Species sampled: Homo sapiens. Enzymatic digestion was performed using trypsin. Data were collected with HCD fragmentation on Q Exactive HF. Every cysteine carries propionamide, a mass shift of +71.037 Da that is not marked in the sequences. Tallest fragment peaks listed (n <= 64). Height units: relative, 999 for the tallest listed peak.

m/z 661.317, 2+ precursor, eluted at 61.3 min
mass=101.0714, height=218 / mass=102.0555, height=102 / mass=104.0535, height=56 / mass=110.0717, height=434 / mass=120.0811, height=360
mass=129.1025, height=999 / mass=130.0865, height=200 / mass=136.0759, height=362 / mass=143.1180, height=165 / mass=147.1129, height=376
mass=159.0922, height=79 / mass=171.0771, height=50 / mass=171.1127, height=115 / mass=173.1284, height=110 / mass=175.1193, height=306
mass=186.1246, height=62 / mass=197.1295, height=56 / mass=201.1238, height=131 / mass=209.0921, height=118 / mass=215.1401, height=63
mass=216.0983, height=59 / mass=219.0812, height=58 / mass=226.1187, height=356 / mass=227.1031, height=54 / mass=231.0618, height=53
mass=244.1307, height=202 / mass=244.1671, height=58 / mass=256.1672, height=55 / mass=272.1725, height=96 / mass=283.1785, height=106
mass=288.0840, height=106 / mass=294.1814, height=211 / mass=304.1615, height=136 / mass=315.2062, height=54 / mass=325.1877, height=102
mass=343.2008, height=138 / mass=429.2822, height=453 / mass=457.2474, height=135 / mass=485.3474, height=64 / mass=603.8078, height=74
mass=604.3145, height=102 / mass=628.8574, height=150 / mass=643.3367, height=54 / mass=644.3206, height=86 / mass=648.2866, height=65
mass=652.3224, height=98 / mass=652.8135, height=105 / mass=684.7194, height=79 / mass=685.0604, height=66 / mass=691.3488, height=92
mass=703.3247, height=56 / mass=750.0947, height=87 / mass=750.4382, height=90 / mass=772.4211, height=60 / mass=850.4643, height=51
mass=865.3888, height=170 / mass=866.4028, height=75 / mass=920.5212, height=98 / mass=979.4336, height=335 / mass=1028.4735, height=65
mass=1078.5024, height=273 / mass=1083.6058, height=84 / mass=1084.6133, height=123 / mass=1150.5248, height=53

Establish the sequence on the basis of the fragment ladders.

Charge 2+ and m/z 661.317 put the neutral mass of the precursor at 1320.619 Da.

Beginning at water plus a proton (19.018), read the y ions from the C-terminus:
y1 147.1129: +128.0951 = K
y2 294.1814: +147.0685 = F
y4 604.3145: +310.1331 = possibly F + Y (order not shown)
y5 691.3488: +87.0343 = S
y7 979.4336: +288.0848 = possibly C(+71.04) + N (order not shown)
y8 1078.5024: +99.0688 = V
MH+ exceeds the last y ion by 243.12, corresponding to possibly D + K, or R + S (order not shown)

b ions: N-terminus first, starting mass one proton (1.007):
b2 244.1307: +243.1234 = possibly D + K, or R + S (order not shown)
b3 343.2008: +99.0701 = V
b4 457.2474: +114.0466 = N
b 865.3888: +408.1414 = an unresolved gap
Between the last b ion and the whole peptide (MH+ - H2O): 438.23 = an unresolved gap

From b 457.2474, y 691.3488 and the neutral mass: 174.04 = C(+71.04)
From b 865.3888, y 604.3145 and the neutral mass: 147.07 = F
From b 865.3888, y 294.1814 and the neutral mass: 163.06 = Y

Reading, N- to C-terminus: <243.1234>VNCSFYFK (unresolved stretches are given as masses).

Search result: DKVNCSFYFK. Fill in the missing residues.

DK weighs 243.122, for the gap of 243.1234.
The whole peptide comes to 1320.617 Da, against 1320.619 measured.

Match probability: 0.99
Marked peaks: imm F 120.0811, y1-H2O 129.1025, y1-NH3 130.0865, imm Y 136.0759, y1 147.1129, b2-H2O 226.1187, b2-NH3 227.1031, b2 244.1307, y2 294.1814, a3 315.2062, b3-H2O 325.1877, b3 343.2008, b4 457.2474, y9(2+) 603.8078, y4 604.3145, parent-H2O(2+) 652.3224, parent-NH3(2+) 652.8135, y5 691.3488, b7 865.3888, y7 979.4336, y8 1078.5024